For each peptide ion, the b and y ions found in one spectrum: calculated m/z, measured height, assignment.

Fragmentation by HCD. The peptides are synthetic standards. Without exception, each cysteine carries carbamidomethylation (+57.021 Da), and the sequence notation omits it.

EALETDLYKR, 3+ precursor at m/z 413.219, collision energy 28
175.119 / 11 y1+
201.087 / 5 b2+
290.184 / 20 y4++
303.214 / 13 y2+
347.698 / 18 y5++
398.222 / 97 y6++
462.743 / 100 y7++
466.277 / 33 y3+
519.285 / 38 y8++
554.803 / 5 y9++
579.361 / 23 y4+
694.388 / 25 y5+
795.436 / 26 y6+
924.479 / 8 y7+

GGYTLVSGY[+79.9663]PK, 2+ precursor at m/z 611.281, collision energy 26
147.113 / 2 y1+
244.166 / 14 y2+
278.114 / 13 b3+
379.161 / 20 b4+
472.728 / 2 y8++
487.195 / 4 y3+
492.245 / 18 b5+
544.217 / 28 y4+
554.260 / 3 y9++
591.314 / 8 b6+
631.249 / 88 y5+
678.346 / 3 b7+
730.317 / 100 y6+
843.401 / 40 y7+
944.449 / 29 y8+
978.397 / 2 b9+

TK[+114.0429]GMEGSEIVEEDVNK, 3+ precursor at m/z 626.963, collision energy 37
147.113 / 20 y1+
261.156 / 100 y2+
344.193 / 18 b2+
360.224 / 32 y3+
401.214 / 10 b3+
473.248 / 3 y8++
475.251 / 29 y4+
532.255 / 13 b4+
604.294 / 47 y5+
661.297 / 16 b5+
718.319 / 18 b6+
733.336 / 92 y6+
805.351 / 17 b7+
832.405 / 69 y7+
934.393 / 62 b8+
945.489 / 15 y8+
1047.478 / 14 b9+

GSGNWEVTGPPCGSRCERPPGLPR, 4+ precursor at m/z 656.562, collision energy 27
145.061 / 3 b2+
175.119 / 2 y1+
316.125 / 8 b4+
396.746 / 1 y7++
502.204 / 6 b5+
579.287 / 18 y15+++
598.295 / 48 y16+++
631.247 / 1 b6+
631.977 / 100 y17+++
636.383 / 2 y6+
665.000 / 86 y18+++
708.014 / 95 y19+++
730.315 / 3 b7+
770.041 / 34 y20+++
808.055 / 3 y21+++
827.062 / 6 y22+++
831.363 / 2 b8+

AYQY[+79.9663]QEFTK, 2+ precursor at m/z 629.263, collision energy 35
147.113 / 62 y1+
235.108 / 31 b2+
248.160 / 77 y2+
363.166 / 10 b3+
395.229 / 78 y3+
512.213 / 4 y7++
524.271 / 44 y4+
593.744 / 6 y8++
606.196 / 5 b4+
652.330 / 29 y5+
895.360 / 100 y6+
1023.418 / 30 y7+

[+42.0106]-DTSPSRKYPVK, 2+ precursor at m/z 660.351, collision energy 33
147.113 / 48 y1+
246.181 / 9 y2+
259.092 / 18 b2+
343.234 / 56 y3+
487.793 / 25 y8++
489.238 / 16 b8++
506.297 / 11 y4+
531.309 / 14 y9++
537.764 / 11 b9++
581.833 / 100 y10++
587.299 / 19 b10++
814.405 / 18 b7+
977.469 / 38 b8+
1061.610 / 11 y9+
1173.590 / 15 b10+

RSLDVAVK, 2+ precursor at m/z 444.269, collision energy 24
147.113 / 55 y1+
246.181 / 23 y2+
317.218 / 3 y3+
321.682 / 9 b6++
416.287 / 39 y4+
472.251 / 63 b4+
571.320 / 26 b5+
642.357 / 100 b6+
731.430 / 2 y7+
741.425 / 87 b7+

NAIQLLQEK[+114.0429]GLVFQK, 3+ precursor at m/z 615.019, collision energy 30
147.113 / 48 y1+
186.087 / 100 b2+
261.158 / 15 y4++
275.171 / 35 y2+
299.171 / 49 b3+
422.240 / 79 y3+
467.279 / 14 y7++
521.308 / 32 y4+
540.314 / 16 b5+
595.830 / 11 y9++
652.372 / 36 y10++
653.398 / 10 b6+
691.414 / 69 y6+
708.914 / 39 y11++
772.943 / 27 y12++
829.485 / 49 y13++
933.552 / 33 y7+
1062.594 / 31 y8+
1190.653 / 24 y9+
1303.737 / 15 y10+

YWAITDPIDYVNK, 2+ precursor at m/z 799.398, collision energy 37
147.113 / 10 y1+
261.156 / 29 y2+
350.150 / 100 b2+
360.224 / 16 y3+
421.187 / 40 b3+
424.729 / 3 y7++
523.287 / 27 y4+
589.309 / 1 y10++
638.314 / 21 y5+
751.398 / 3 y6+
848.451 / 55 y7+
963.478 / 7 y8+
1064.526 / 13 y9+
1177.610 / 5 y10+
1248.647 / 8 y11+

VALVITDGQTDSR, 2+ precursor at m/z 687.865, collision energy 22
171.113 / 14 b2+
175.119 / 1 y1+
262.151 / 9 y2+
284.197 / 60 b3+
377.178 / 4 y3+
383.265 / 64 b4+
478.226 / 9 y4+
496.349 / 29 b5+
496.736 / 6 y9++
546.270 / 8 y10++
597.397 / 7 b6+
602.812 / 23 y11++
606.284 / 4 y5+
638.331 / 2 y12++
663.306 / 24 y6+
712.424 / 7 b7+
778.333 / 33 y7+
879.380 / 98 y8+
897.504 / 3 b9+
992.464 / 100 y9+
998.552 / 2 b10+
1091.533 / 30 y10+
1113.579 / 3 b11+
1204.617 / 6 y11+
1275.654 / 1 y12+

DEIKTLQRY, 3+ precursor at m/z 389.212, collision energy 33
182.081 / 6 y1+
245.077 / 13 b2+
338.182 / 14 y2+
404.737 / 23 y6++
461.279 / 4 y7++
466.241 / 65 y3+
579.325 / 36 y4+
587.304 / 3 b5+
680.373 / 100 y5+
808.468 / 16 y6+

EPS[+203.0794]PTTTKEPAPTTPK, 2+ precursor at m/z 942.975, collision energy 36
147.113 / 13 y1+
227.103 / 4 b2+
244.166 / 100 y2+
345.213 / 14 y3+
543.314 / 42 y5+
684.872 / 34 y13++
711.404 / 60 y7+
840.446 / 20 y8+
968.541 / 25 y9+
1069.589 / 21 y10+
1170.636 / 17 y11+
1271.684 / 3 y12+
1368.737 / 12 y13+

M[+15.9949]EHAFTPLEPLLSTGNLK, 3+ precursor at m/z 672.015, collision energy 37
147.113 / 12 y1+
260.197 / 14 y2+
277.085 / 2 b2+
367.152 / 7 b6++
374.240 / 13 y3+
414.144 / 35 b3+
415.679 / 16 b7++
431.261 / 31 y4+
471.785 / 18 y9++
472.221 / 3 b8++
485.181 / 43 b4+
532.309 / 36 y5+
536.742 / 2 b9++
585.268 / 4 b10++
619.341 / 100 y6+
632.250 / 37 b5+
732.425 / 92 y7+
733.297 / 73 b6+
830.350 / 3 b7+
845.509 / 28 y8+
942.562 / 55 y9+
1071.604 / 4 y10+
1072.477 / 19 b9+